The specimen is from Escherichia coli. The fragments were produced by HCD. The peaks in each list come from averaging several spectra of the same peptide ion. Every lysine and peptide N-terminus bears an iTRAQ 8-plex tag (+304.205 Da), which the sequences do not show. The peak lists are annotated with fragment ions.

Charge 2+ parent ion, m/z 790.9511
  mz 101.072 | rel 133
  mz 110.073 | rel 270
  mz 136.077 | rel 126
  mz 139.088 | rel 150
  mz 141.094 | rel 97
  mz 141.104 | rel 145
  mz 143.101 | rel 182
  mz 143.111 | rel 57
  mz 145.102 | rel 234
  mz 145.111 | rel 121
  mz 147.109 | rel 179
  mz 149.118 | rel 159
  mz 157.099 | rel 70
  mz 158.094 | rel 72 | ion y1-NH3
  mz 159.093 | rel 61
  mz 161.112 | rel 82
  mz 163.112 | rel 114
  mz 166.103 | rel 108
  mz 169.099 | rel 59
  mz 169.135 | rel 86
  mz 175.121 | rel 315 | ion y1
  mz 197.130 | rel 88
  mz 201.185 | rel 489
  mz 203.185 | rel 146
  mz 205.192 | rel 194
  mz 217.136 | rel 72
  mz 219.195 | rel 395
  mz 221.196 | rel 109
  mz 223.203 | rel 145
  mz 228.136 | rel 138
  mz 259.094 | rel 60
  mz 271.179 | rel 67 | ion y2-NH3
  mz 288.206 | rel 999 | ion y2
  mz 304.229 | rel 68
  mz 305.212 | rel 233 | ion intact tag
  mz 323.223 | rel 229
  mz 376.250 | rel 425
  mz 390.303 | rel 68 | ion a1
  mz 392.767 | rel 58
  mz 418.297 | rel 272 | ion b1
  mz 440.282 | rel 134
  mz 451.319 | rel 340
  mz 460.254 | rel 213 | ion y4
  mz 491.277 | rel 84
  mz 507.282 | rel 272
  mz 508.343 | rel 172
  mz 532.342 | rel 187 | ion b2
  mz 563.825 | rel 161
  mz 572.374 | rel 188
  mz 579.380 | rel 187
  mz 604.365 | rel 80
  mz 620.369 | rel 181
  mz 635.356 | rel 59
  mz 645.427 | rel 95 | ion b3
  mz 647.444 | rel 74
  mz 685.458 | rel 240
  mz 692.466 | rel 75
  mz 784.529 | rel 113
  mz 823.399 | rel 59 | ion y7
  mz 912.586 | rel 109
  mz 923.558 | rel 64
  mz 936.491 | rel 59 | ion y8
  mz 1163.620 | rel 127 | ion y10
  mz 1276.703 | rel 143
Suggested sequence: INILTFDGDIR
Confidence in the match: 99%
Elemental formula: C64[13C]7H117N18[15N]O21 | Cleavages seen: 7 of 10 | Organism: Escherichia coli